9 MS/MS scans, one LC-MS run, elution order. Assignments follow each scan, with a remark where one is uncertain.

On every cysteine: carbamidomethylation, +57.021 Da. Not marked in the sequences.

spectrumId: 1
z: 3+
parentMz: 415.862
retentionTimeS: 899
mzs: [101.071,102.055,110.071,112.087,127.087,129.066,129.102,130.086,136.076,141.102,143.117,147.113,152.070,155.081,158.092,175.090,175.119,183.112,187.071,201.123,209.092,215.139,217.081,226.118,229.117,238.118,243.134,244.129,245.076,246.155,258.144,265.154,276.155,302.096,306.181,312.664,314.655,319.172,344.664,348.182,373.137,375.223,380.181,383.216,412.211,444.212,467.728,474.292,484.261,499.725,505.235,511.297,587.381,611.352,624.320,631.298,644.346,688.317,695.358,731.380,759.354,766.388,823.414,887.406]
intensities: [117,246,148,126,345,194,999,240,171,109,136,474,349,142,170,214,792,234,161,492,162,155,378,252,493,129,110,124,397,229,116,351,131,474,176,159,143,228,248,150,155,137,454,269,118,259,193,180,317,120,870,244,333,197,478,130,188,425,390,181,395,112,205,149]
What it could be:
1) IDEGAAGM(ox)THAR selected as M+1 | 99%
Formula: C49H81N17O19S
Backbone bonds with an ion: 9 of 11
Residues whose order the peaks leave open: I1-D2, G4-A5
What each peak is:
imm(E): 102.06
imm(H): 110.07
imm(R-NH3): 112.09
y1-NH3: 158.09
y1: 175.12
a2: 201.12
b2: 229.12
y2: 246.16
int DEG: 302.10
y6-CH4SO++: 312.66
y6++: 344.66
y7-CH4SO++: 348.18
int DEGA: 373.14
y7++: 380.18
y3: 383.22
y9-CH4SO++: 412.21
y9++: 444.21
y4: 484.26
y10-H2O++: 499.73
y6-CH4SO: 624.32
y5: 631.30
y6: 688.32
y7-CH4SO: 695.36
y7: 759.35
y8-CH4SO: 766.39
y9-CH4SO: 823.41
y9: 887.41

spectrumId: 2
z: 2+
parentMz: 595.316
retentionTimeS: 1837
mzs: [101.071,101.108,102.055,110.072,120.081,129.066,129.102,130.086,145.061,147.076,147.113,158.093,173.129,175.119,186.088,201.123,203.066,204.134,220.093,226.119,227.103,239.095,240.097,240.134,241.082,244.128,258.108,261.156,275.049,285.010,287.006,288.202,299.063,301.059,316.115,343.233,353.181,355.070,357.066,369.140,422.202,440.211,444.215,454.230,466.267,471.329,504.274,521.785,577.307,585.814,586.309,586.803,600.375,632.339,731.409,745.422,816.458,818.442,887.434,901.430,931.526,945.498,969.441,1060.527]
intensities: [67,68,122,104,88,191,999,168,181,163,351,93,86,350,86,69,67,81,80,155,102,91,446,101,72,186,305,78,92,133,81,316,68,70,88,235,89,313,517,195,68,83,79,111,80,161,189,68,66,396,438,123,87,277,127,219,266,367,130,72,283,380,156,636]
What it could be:
1) KDEALQSELR selected as M+1 | 99%
Formula: C49H85N15O19
Backbone bonds with an ion: 8 of 9
Residues whose order the peaks leave open: S7-E8
What each peak is:
imm(Q): 101.07
a1: 101.11
imm(E): 102.06
y1-NH3: 158.09
y1: 175.12
b2-H2O: 226.12
b2-NH3: 227.10
b2: 244.13
y2: 288.20
int DEA: 316.12
b4: 444.22
y4: 504.27
prec-H2O++: 585.81
prec-NH3++: 586.31
y5: 632.34
y6: 745.42
y7: 816.46
b8: 901.43
y8: 945.50
y9: 1060.53

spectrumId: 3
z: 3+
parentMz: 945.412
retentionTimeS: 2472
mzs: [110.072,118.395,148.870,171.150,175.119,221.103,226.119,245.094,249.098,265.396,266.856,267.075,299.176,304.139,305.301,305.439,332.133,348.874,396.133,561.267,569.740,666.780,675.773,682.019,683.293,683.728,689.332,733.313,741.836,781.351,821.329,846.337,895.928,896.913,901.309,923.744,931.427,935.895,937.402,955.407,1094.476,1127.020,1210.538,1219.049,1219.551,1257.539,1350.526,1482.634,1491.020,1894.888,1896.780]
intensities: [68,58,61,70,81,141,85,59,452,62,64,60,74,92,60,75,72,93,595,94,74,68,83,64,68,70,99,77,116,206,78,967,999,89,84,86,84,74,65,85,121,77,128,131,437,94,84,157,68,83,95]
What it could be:
1) QHMPAQEYHQ(deam)TPQYYNQQGNQSR | 30%
2) QHMPAQEYHQTPQYYNQQGNQSR selected as M+1 | 20%
3) QHMPAQ(deam)EYHQTPQYYNQQGNQSR | 20%
4) Q(deam)HMPAQEYHQTPQYYNQQGNQSR | 15%
What each peak is for the first candidate:
imm(H): 110.07
y1: 175.12
b2-NH3: 249.10
y5: 561.27
y6: 689.33
y12-NH3++: 733.31
y12++: 741.84
y8: 931.43
y9: 1094.48
y20-H2O++: 1210.54
y20++: 1219.55
y10: 1257.54
y12: 1482.63

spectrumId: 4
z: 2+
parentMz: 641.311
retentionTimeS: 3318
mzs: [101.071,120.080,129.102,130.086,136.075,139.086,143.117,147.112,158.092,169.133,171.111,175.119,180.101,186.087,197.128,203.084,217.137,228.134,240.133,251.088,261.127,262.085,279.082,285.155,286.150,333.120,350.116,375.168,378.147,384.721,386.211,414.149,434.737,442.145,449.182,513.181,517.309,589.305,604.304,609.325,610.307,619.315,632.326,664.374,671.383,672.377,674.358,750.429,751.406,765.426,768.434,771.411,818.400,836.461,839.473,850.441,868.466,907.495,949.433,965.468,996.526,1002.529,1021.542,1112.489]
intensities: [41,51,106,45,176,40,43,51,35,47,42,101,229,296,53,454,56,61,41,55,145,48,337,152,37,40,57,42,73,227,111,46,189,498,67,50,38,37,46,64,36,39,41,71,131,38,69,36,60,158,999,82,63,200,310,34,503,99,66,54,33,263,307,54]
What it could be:
1) M(ox)MYAPPAGTGLR selected as M+1 | 55%
2) MM(ox)YAPPAGTGLR selected as M+1 | 30%
What each peak is for the first candidate:
imm(Y): 136.08
int GL-CO: 143.12
y1-NH3: 158.09
int GL: 171.11
y1: 175.12
a2: 251.09
b2: 279.08
b3-CH4SO: 378.15
y8++: 384.72
a3: 414.15
b3: 442.15
b4-CH4SO: 449.18
b4: 513.18
y7: 671.38
y8-H2O: 750.43
y8-NH3: 751.41
y8: 768.43
y9: 839.47
y10: 1002.53

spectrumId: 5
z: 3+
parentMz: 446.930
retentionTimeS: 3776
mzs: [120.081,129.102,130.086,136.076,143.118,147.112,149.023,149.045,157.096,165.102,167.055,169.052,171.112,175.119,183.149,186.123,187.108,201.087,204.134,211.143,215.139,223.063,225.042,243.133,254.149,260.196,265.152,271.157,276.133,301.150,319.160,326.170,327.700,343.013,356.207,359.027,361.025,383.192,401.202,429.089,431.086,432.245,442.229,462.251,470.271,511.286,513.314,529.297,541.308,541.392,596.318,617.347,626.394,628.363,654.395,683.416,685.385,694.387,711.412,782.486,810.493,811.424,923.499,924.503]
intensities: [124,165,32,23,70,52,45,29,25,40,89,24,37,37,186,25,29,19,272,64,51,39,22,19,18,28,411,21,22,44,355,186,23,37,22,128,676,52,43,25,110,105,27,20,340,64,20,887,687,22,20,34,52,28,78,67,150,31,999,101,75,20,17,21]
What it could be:
1) RVVDALGVPIDGK | 99%
Formula: C59H103N17O18
Backbone bonds with an ion: 9 of 12
Residues whose order the peaks leave open: R1-D4
What each peak is:
b2-NH3++: 120.08
y1-H2O: 129.10
y1-NH3: 130.09
int LG-CO: 143.12
y1: 147.11
int GV: 157.10
int LG: 171.11
int PI-CO: 183.15
y2-H2O: 186.12
y2-NH3: 187.11
y2: 204.13
int PI: 211.14
int GVP: 254.15
y5++: 265.15
b5++: 271.16
y3-H2O: 301.15
y3: 319.16
int PID: 326.17
b6++: 327.70
b7++: 356.21
int PIDG: 383.19
y4: 432.25
b4: 470.27
y5-H2O: 511.29
a5: 513.31
y5: 529.30
b5: 541.31
a6: 626.39
y6: 628.36
b6: 654.40
a7: 683.42
y7: 685.39
b7-NH3: 694.39
b7: 711.41

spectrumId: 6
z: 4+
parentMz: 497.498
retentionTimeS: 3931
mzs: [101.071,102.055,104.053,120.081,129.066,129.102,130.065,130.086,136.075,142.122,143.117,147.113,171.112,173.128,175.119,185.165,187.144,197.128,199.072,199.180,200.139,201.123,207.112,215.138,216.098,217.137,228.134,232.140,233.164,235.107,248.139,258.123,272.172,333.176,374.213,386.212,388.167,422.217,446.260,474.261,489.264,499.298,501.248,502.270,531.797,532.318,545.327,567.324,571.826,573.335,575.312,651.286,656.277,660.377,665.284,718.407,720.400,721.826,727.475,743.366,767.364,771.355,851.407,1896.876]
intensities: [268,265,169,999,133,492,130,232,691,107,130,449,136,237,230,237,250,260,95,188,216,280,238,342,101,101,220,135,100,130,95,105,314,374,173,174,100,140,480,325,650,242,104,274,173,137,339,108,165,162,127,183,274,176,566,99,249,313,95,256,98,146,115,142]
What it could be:
1) LTAASGPDKEASYIVIGEK with a calcium ion in place of two protons (+37.947 Da); the site is not settled | 40%
What each peak is:
imm(E): 102.06
y1-H2O: 129.10
y1-NH3: 130.09
imm(Y): 136.08
y1: 147.11
a2: 187.14
b2-H2O: 197.13
b2: 215.14
int ASG: 216.10
y3: 333.18
y4: 446.26
y5: 545.33
b13-H2O++: 656.28
b13++: 665.28
b14++: 721.83
b15++: 771.36
y16++: 851.41

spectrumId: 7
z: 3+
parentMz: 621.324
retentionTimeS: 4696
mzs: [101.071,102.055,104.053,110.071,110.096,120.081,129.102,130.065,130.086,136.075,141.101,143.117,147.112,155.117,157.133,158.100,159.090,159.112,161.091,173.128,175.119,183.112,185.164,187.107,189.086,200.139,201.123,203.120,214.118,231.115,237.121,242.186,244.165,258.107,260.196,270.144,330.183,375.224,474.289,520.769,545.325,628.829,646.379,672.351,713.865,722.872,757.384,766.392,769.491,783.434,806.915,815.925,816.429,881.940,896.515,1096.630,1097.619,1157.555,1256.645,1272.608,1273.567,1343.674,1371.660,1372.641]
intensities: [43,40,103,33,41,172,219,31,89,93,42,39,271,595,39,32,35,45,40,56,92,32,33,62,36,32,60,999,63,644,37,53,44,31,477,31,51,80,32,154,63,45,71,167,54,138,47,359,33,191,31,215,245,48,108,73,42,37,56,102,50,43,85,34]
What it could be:
1) VMVSTSCSLLHTAVDLK selected as M+1 | 99%
Formula: C79H137N21O26S2
Backbone bonds with an ion: 14 of 16
Residues whose order the peaks leave open: V1-M2, S8-L9
What each peak is:
imm(M): 104.05
imm(H): 110.07
y1-H2O: 129.10
y1-NH3: 130.09
y1: 147.11
int VS-CO: 159.11
int ST-CO: 161.09
int SL-CO: 173.13
int SL-H2O: 183.11
int VS: 187.11
int ST: 189.09
int SL: 201.12
a2: 203.12
b2: 231.12
y2-H2O: 242.19
y2: 260.20
b3: 330.18
y3: 375.22
y4: 474.29
y5: 545.33
y11++: 628.83
y6: 646.38
y12++: 672.35
y13-H2O++: 713.87
y13++: 722.87
y14-H2O++: 757.38
y14++: 766.39
y7: 783.43
y15-H2O++: 806.92
y15++: 815.93
y15++ 13C: 816.43
y8: 896.52
y10: 1096.63
y11: 1256.65
y12: 1343.67

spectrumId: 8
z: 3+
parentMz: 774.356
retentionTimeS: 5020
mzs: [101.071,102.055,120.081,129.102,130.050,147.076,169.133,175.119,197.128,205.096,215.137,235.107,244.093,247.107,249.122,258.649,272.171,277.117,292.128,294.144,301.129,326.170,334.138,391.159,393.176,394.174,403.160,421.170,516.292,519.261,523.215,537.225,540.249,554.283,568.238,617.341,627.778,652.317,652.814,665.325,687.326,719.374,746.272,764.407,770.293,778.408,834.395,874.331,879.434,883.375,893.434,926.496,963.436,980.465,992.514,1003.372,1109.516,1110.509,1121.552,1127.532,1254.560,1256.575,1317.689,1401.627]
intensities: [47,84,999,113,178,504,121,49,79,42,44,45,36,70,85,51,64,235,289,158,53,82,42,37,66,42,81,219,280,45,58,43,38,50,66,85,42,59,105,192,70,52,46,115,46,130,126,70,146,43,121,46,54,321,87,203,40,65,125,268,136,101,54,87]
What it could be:
1) YHAN(deam)GSDQEPVELDFTPPFR selected as M+1 | 90%
Formula: C104H146N26O35
Backbone bonds with an ion: 11 of 19
Residues whose order the peaks leave open: Y1-H2, A3-D7, P10-V11, P17-F19
What each peak is:
imm(Q): 101.07
imm(E): 102.06
imm(F): 120.08
y1: 175.12
int AN(deam)G: 244.09
y4++: 258.65
b2: 301.13
int EPV: 326.17
y4: 516.29
int PVELD: 554.28
y5: 617.34
b7: 746.27
y6: 764.41
b8: 874.33
y7: 879.43
y8: 992.51
b9: 1003.37
y9: 1121.55
y11: 1317.69

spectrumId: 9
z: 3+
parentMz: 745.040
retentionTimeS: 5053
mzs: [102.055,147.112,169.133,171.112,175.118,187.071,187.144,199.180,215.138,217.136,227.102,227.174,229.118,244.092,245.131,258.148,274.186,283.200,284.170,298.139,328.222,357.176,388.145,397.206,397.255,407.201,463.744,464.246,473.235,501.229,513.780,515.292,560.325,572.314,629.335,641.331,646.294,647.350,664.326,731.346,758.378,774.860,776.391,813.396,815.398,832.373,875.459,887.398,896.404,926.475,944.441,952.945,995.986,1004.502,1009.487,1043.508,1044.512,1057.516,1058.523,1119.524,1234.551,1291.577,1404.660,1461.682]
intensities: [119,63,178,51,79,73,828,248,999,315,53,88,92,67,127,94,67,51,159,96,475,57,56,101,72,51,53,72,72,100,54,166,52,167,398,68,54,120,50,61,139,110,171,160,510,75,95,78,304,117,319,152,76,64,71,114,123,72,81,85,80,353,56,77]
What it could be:
1) TLLIGADSGLGDDEVESYLHK selected as M+1 | 99%
Formula: C97H154N24O36
Backbone bonds with an ion: 17 of 20
Residues whose order the peaks leave open: T1-L2, G5-A6, S17-Y18
What each peak is:
imm(E): 102.06
y1: 147.11
int IG: 171.11
int AD: 187.07
a2: 187.14
int LL-CO: 199.18
b2: 215.14
int LL: 227.17
int EV: 229.12
int GAD: 244.09
y2: 284.17
b3: 328.22
int IGAD: 357.18
y3: 397.26
y5-H2O: 629.34
y11++: 646.29
y5: 647.35
y13++: 731.35
y6-H2O: 758.38
y14++: 774.86
y6: 776.39
y15++: 832.37
y7: 875.46
y17-H2O++: 887.40
y17++: 896.40
y18++: 952.95
y8: 1004.50
y19++: 1009.49
b20++: 1043.51
y20-NH3++: 1057.52
y9: 1119.52
y10: 1234.55
y11: 1291.58
y12: 1404.66
y13: 1461.68

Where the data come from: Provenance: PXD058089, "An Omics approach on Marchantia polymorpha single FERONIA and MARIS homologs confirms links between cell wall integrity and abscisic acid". The sample under study is from Marchantia polymorpha. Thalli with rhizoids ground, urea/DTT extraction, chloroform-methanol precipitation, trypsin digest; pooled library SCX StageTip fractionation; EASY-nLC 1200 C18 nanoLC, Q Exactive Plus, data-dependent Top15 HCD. Experimental condition: run type: fraction series; material: thallus with rhizoids; pooled conditions: Tak-1, Tak-2, Mpfer-1, Mpmri-1; extract: strong cation exchange fractionation; fraction: SCX fraction 7. Digest: trypsin. For these measurements the instrument was Q Exactive Plus and fragmentation was done by HCD.